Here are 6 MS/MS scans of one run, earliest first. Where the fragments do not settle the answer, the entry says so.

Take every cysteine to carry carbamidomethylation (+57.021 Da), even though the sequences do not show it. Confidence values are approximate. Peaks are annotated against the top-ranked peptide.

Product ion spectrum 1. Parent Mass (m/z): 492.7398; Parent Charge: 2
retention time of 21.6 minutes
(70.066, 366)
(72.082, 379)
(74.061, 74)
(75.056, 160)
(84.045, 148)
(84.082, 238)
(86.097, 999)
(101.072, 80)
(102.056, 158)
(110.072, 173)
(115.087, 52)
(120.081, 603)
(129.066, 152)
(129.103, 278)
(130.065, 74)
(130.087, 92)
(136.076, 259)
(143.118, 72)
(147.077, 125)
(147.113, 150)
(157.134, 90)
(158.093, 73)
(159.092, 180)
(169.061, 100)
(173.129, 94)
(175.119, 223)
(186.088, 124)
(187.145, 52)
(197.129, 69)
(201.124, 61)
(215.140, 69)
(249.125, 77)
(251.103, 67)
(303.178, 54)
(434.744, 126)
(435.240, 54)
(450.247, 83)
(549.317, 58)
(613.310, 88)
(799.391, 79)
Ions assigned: 175.119 [y1 +R]; 303.178 [y2 +Q]; 450.247 [y3 +F]; 613.310 [y4 +Y]; 799.391 [y5 +W]; 186.088 [b2 +GQ]; 169.061 [b2-NH3]; 158.093 [a2]; 84.045 [Imm-Q-NH3]; 101.072 [Imm-Q]; 120.081 [Imm-F]; 136.076 [Imm-Y]; 159.092 [Imm-W]
Peptide: GQWYFQR
Estimated probability: 0.99
Precursor mass error: +3.8 ppm
Intensity explained: 32%
Backbone bonds with an ion: 5 of 6
Observed mass: 983.465 Da
Stretches of unproven order: G1-Q2

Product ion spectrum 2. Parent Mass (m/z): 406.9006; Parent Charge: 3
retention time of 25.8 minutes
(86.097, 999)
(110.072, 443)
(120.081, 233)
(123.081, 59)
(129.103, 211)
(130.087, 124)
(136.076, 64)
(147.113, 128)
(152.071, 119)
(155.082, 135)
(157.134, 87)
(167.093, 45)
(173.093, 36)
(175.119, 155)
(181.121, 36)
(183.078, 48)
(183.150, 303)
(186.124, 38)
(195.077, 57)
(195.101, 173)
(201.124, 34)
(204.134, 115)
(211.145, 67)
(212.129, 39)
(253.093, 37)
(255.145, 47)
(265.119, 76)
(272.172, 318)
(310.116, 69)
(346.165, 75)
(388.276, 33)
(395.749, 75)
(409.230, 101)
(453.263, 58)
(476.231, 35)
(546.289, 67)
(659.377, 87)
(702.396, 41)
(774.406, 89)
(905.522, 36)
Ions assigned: 147.113 [y1 +K]; 204.134 [y2 +G]; 395.749 [y7++]; 905.522 [y8 +D]; 453.263 [y8++]; 129.103 [y1-H2O]; 130.087 [y1-NH3]; 186.124 [y2-H2O]; 183.078 [b2-H2O]; 173.093 [a2]; 86.097 [Imm-L/I]; 120.081 [Imm-F]
Peptide: EALDGFRLLGK
Estimated probability: 0.85
Precursor mass error: +2.6 ppm
Intensity explained: 42%
Backbone bonds with an ion: 4 of 10
Observed mass: 1217.680 Da
Stretches of unproven order: E1-L3, G5-L9

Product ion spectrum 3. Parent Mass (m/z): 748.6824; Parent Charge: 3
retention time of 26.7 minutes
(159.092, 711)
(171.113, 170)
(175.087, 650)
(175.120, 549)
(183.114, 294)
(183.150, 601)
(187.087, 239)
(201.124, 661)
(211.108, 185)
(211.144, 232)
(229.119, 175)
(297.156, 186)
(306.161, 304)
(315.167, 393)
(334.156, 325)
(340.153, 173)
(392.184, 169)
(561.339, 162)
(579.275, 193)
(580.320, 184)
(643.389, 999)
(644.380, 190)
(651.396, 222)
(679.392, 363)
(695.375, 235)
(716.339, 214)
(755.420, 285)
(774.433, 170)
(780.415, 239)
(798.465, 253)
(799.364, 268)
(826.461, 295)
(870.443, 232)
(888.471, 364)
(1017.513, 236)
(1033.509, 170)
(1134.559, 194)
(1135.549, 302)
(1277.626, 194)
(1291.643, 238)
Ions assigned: 175.120 [y1 +R]; 579.275 [y5]; 716.339 [y6 +H]; 334.156 [b2 +FW]; 799.364 [y7-CH4SO]; 306.161 [a2]; 159.092 [Imm-W]
Peptide: FWNSLVFGASSNAM[+15.9949]HSESTR
Estimated probability: 0.60
Observed mass: 2243.025 Da

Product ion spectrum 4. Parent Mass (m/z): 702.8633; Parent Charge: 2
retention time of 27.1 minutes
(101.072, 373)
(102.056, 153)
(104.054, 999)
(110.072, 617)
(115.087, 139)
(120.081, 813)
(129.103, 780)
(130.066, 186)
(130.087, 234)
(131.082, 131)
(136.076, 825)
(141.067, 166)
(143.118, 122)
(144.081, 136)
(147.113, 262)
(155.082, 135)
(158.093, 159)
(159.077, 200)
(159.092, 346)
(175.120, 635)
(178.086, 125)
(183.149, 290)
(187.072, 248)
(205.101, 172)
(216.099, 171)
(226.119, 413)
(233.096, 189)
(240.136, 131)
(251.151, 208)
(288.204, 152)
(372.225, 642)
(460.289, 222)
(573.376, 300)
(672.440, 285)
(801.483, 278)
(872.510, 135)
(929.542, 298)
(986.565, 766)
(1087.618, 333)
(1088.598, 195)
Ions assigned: 175.120 [y1 +R]; 288.204 [y2 +I]; 460.289 [y4 +AT]; 573.376 [y5 +L]; 672.440 [y6 +V]; 801.483 [y7 +E]; 929.542 [y9 +GA]; 986.565 [y10 +G]; 1087.618 [y11 +T]; 187.072 [b2 +AD]; 158.093 [y1-NH3]; 372.225 [y3-NH3]; 159.077 [a2]; 205.101 [internal-MT-CO]; 216.099 [internal-TGG]; 233.096 [internal-MT]; 102.056 [Imm-E]; 104.054 [Imm-M]
Peptide: ADMTGGAEVLATIR
Estimated probability: 0.99
Precursor mass error: +3.0 ppm
Intensity explained: 48%
Backbone bonds with an ion: 10 of 13
Observed mass: 1403.712 Da
Stretches of unproven order: A1-D2, G6-A7, A11-T12

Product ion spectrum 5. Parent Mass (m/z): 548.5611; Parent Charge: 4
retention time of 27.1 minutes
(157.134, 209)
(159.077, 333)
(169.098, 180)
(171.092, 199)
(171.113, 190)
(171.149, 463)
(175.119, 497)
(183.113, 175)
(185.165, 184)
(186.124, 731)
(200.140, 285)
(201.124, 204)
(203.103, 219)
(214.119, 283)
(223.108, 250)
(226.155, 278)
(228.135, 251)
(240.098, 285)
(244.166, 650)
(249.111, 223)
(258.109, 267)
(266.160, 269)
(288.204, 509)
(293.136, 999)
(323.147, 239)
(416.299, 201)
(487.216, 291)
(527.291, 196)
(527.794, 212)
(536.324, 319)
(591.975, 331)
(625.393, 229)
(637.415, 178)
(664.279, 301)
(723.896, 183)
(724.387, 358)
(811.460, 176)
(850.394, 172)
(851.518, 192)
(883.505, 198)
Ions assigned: 244.166 [y2 +PK]; 637.415 [y5 +KHK]; 851.518 [y7 +VD]; 625.393 [y11++]; 159.077 [b2 +SA]; 487.216 [b5 +EQA]; 226.155 [y2-H2O]
Peptide: SAEQAVQEVALTLVDKHKPK
Estimated probability: 0.90
Precursor mass error: +6.6 ppm
Intensity explained: 18%
Backbone bonds with an ion: 6 of 19
Observed mass: 2190.215 Da
Stretches of unproven order: S1-A2, E3-A5, V6-V9, A10-L13, V14-D15, K16-K18, P19-K20

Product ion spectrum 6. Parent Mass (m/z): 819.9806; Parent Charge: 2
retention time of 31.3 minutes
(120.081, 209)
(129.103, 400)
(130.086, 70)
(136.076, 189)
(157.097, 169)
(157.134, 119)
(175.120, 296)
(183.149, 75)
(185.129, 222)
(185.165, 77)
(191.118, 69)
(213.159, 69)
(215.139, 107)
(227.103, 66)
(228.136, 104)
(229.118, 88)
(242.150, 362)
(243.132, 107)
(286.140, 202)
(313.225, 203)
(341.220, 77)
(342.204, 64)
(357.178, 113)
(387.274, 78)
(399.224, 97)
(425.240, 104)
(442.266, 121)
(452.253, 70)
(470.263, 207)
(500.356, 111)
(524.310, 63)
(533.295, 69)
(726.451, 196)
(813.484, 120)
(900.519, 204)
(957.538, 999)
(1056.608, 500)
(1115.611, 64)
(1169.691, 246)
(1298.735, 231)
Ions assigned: 175.120 [y1 +R]; 387.274 [y3 +LV]; 500.356 [y4 +I]; 726.451 [y6 +PE]; 813.484 [y7 +S]; 900.519 [y8 +S]; 957.538 [y9 +G]; 1056.608 [y10 +V]; 1169.691 [y11 +L]; 1298.735 [y12 +E]; 185.129 [b2 +LA]; 242.150 [b3 +G]; 341.220 [b4 +V]; 470.263 [b5 +E]; 452.253 [b5-H2O]; 157.134 [a2]; 313.225 [a4]; 442.266 [a5]; 129.103 [internal-GV-CO]; 157.097 [internal-GV]; 185.165 [internal-LV-CO]; 213.159 [internal-LV]; 215.139 [internal-EL-CO]; 227.103 [internal-PE]; 228.136 [internal-AGV]; 229.118 [internal-VE]; 243.132 [internal-EL]; 286.140 [internal-GVE]; 342.204 [internal-VEL]; 357.178 [internal-AGVE]; 399.224 [internal-GVEL]
Peptide: LAGVELVGSSPEILVR
Estimated probability: 0.99
Precursor mass error: +7.0 ppm
Intensity explained: 87%
Backbone bonds with an ion: 12 of 15
Observed mass: 1637.947 Da
Stretches of unproven order: L1-A2, P11-E12, L14-V15

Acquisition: Origin (species): Nitrospira moscoviensis. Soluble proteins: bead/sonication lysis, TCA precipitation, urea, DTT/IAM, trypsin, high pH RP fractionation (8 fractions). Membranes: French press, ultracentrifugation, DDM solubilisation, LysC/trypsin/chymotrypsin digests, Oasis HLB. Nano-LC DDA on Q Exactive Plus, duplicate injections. Conditions of this sample: strain: M-1; genome: NZ_CP011801.1; material: cells; medium: NOB mineral salts medium with nitrite; setting: membrane bioreactor, steady state; extract: membrane protein fraction (DDM solubilised). Digested with trypsin.